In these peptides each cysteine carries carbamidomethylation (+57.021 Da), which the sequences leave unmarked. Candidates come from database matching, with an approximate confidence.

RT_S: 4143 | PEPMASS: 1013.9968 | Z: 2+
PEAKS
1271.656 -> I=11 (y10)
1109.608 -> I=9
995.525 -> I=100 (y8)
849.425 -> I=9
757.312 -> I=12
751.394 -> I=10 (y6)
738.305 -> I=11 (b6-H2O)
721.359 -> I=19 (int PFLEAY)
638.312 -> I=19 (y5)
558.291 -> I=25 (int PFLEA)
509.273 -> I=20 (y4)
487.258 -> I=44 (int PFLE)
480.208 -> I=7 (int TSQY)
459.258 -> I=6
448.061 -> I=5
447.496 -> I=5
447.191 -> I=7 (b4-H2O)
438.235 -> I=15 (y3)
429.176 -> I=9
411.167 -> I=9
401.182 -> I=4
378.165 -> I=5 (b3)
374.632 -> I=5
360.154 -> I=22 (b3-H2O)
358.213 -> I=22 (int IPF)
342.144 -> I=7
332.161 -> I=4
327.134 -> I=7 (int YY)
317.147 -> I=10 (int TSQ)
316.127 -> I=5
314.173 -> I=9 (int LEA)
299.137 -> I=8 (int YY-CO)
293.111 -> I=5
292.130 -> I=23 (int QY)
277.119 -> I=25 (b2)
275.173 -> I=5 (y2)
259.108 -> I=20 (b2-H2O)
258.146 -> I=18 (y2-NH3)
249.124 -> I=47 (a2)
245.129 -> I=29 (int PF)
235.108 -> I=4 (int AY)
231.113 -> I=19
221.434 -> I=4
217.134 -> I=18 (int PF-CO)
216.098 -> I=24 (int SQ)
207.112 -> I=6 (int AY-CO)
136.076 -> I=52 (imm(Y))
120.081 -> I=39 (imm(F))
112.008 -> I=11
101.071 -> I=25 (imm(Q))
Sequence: EFTSQYYIPFLEAYQK
How sure: 99%
Modified residues: none
Formula: C98H135N19O28
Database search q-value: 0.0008
Neutral mass: 2025.979 Da
Order not shown by the fragments: E1-F2, S4-Y6, Y7-I8, P9-F10, Q15-K16

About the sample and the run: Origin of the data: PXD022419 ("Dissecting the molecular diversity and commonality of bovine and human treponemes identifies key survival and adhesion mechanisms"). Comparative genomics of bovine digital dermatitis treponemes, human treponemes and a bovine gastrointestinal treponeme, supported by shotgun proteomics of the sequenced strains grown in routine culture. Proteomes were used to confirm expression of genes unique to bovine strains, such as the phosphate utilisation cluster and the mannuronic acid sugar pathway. Conditions of this sample: organism: Treponema pedis; material: cell pellet. The proteins underwent trypsin digestion. The peptides were measured on Q Exactive.